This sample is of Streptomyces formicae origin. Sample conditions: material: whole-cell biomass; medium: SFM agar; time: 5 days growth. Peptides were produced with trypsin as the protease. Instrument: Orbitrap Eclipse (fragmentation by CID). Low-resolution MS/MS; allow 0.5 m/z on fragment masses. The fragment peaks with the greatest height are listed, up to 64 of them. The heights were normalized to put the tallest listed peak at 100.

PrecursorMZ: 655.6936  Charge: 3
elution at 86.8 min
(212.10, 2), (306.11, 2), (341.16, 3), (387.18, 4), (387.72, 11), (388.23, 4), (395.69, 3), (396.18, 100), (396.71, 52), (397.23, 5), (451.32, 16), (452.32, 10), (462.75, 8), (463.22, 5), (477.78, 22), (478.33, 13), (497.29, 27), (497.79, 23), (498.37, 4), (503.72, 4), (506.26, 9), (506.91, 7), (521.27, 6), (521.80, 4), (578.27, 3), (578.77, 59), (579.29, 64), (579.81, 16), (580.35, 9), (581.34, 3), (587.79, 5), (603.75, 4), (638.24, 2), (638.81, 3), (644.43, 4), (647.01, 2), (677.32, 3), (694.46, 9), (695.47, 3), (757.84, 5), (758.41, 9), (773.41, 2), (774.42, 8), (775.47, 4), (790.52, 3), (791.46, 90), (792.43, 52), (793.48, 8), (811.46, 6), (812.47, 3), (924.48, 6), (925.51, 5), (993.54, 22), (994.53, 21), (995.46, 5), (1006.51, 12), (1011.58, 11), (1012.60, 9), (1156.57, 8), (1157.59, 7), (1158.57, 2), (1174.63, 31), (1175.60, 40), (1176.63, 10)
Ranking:
#1 [TMTpro]-VMFELSYPNEK[TMTpro] (0.99)
Calculated mass: 1964.0574 Da; Mass error: +0.8 ppm; Matched intensity: 59%; Cleavages seen: 7 of 10; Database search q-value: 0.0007; From protein: Large ribosomal subunit protein uL16 (rplP, A0A291QDE3); Location: 102-112; Order not fixed by the main ion series: V1-E4
Peak labels:
(212.10, 2) "unknown", (306.11, 2) "unknown", (341.16, 3) "unknown", (387.18, 4) "unknown", (387.72, 11) "unknown", (388.23, 4) "unknown", (395.69, 3) "unknown", (396.18, 100) "y4 2+", (396.71, 52) "unknown", (397.23, 5) "unknown", (451.32, 16) "y1", (452.32, 10) "unknown", (462.75, 8) "b5 2+", (463.22, 5) "unknown", (477.78, 22) "y5 2+", (478.33, 13) "unknown", (497.29, 27) "b6-H2O 2+", (497.79, 23) "unknown", (498.37, 4) "unknown", (503.72, 4) "unknown", (506.26, 9) "b6 2+", (506.91, 7) "unknown", (521.27, 6) "y6 2+", (521.80, 4) "unknown", (578.27, 3) "unknown", (578.77, 59) "unknown", (579.29, 64) "b7-H2O 2+", (579.81, 16) "unknown", (580.35, 9) "y2", (581.34, 3) "y2 iso1", (587.79, 5) "b7 2+", (603.75, 4) "unknown", (638.24, 2) "unknown", (638.81, 3) "unknown", (644.43, 4) "unknown", (647.01, 2) "unknown", (677.32, 3) "unknown", (694.46, 9) "y3", (695.47, 3) "y3 iso1", (757.84, 5) "b10 2+", (758.41, 9) "unknown", (773.41, 2) "y4-H2O", (774.42, 8) "y4-NH3", (775.47, 4) "y4-NH3 iso1", (790.52, 3) "unknown", (791.46, 90) "y4", (792.43, 52) "y4 iso1", (793.48, 8) "unknown", (811.46, 6) "b4", (812.47, 3) "b4 iso1", (924.48, 6) "b5", (925.51, 5) "unknown", (993.54, 22) "b6-H2O", (994.53, 21) "unknown", (995.46, 5) "unknown", (1006.51, 12) "unknown", (1011.58, 11) "b6", (1012.60, 9) "unknown", (1156.57, 8) "b7-H2O", (1157.59, 7) "b7-H2O iso1", (1158.57, 2) "unknown", (1174.63, 31) "b7", (1175.60, 40) "unknown", (1176.63, 10) "unknown"